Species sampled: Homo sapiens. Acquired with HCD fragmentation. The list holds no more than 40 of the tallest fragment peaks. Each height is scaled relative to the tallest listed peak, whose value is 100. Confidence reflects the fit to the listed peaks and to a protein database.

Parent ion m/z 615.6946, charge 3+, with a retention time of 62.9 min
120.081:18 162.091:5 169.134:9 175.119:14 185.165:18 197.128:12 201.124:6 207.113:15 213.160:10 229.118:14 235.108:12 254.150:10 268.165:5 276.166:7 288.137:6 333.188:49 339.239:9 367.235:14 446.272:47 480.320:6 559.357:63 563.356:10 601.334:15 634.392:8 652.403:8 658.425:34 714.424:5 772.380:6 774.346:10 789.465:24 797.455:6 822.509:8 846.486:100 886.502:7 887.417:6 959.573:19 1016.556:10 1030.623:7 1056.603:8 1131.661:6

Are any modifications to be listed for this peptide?
No modification to report.

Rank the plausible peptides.
FSPVGILTAIGMVLLGTR [99%]

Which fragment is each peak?
y8 846.486; y5 559.357; y3 333.188; y4 446.272; y6 658.425; y7 789.465; y9 959.573; int VL-CO 185.165; immonium F 120.081; a2 207.113; b6 601.334; int PVGI 367.235; y1 175.119; b2 235.108; int PV 197.128; int VL 213.160; int PVG 254.150; int PV-CO 169.134; b11 1056.603; y2 276.166; b9 886.502; y11 1131.661; int GMV 288.137; int PVGIL 480.320; b8-H2O 797.455; b7 714.424

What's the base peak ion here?
The peak at m/z 846.486 comes from y8, that is, the last 8 residues (GMVLLGTR), charge 1+.

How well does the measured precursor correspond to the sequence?
The mass error is +1.4 ppm, as the calculated m/z is 615.6937.